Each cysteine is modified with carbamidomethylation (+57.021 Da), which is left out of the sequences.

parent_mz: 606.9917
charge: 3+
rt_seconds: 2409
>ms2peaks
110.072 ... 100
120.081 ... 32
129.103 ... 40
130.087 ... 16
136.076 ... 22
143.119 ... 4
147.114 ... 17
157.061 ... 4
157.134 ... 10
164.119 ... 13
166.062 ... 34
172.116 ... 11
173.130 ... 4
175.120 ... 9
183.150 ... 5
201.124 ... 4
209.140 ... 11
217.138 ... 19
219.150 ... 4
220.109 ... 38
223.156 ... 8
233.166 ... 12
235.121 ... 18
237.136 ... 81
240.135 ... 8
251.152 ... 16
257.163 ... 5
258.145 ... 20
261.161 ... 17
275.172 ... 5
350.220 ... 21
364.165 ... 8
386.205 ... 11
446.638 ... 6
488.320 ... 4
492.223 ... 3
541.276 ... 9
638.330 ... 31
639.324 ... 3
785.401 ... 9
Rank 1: VHLFVSTLHFPHEQK
Assignment confidence: 0.99
Mods: none; Chemical formula: C86H127N23O21; Calculated monoisotopic mass: 1817.9577 Da; Share of listed intensity explained: 71%; Backbone bonds with an ion: 7 of 14; Taxon: Homo sapiens; Neutral mass: 1817.953 Da; Residues whose order the peaks leave open: V1-H2, F4-H9, H12-E13
Peaks accounted for: imm. H = 110.072, imm. F = 120.081, y1-H2O = 129.103, y1-NH3 = 130.087, y1 = 147.114, a2 = 209.140, int. HL-CO = 223.156, int. LF-CO = 233.166, int. PH = 235.121, b2 = 237.136, int. HL = 251.152, y2-H2O = 257.163, y2-NH3 = 258.145, int. LF = 261.161, y2 = 275.172, b3 = 350.220, int. PHE = 364.165, y3-H2O = 386.205, int. PHEQ = 492.223, y4 = 541.276, y5 = 638.330, y6 = 785.401

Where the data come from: The sample derives from Homo sapiens. The fragmentation method was HCD.